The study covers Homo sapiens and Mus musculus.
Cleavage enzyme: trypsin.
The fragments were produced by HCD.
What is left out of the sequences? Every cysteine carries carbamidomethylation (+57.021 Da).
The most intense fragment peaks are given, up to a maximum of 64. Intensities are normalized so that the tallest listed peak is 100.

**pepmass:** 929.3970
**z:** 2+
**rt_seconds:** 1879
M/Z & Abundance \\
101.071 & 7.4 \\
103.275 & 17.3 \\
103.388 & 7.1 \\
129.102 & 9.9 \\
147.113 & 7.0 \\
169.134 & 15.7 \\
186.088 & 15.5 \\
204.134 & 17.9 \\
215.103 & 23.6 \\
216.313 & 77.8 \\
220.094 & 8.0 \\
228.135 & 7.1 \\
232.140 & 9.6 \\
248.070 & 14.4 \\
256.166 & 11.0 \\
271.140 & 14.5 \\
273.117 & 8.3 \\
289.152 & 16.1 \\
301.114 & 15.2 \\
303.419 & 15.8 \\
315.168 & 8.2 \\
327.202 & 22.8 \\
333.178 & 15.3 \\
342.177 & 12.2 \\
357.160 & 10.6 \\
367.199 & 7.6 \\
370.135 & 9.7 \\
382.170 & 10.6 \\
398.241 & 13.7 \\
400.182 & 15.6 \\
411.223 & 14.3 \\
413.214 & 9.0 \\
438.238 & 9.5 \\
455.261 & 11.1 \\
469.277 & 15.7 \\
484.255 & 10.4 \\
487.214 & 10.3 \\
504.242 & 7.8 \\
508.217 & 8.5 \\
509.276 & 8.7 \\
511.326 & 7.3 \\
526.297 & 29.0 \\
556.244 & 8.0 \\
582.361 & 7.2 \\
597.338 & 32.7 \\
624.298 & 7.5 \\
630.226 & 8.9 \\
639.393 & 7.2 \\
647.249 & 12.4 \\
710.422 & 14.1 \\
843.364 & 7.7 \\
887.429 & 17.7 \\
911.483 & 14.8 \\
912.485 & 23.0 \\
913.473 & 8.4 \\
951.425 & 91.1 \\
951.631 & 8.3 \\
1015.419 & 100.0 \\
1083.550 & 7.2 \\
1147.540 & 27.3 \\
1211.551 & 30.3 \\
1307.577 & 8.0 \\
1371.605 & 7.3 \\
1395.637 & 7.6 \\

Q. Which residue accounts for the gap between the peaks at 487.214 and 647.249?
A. Gap 160.035: cysteine (C) with carbamidomethylation, residue mass 160.031.

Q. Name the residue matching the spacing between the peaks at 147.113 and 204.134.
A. The spacing comes out at 57.021. That corresponds to glycine (G), residue mass 57.021.

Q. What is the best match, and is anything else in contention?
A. {"VDGQSCPVPM(ox)M(ox)YQEGK": "99%"}

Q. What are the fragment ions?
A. {"y1": 147.113, "y2": 204.134, "y3": 333.178, "y5": 624.298, "y8": 1015.419, "y8++": 508.217, "y10": 1211.551, "b2": 215.103, "b4": 400.182, "b5": 487.214, "b6": 647.249, "b8": 843.364, "y1-H2O": 129.102, "y3-H2O": 315.168, "y8-CH4SO": 951.425, "y10-CH4SO": 1147.540, "y11-CH4SO": 1307.577, "b4-H2O": 382.170, "b6-NH3": 630.226, "internal GQS": 273.117, "internal DGQ": 301.114, "internal CPV": 357.160, "imm. Q": 101.071}

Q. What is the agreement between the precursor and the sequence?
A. Theory gives m/z 929.3944; the error is then +2.8 ppm.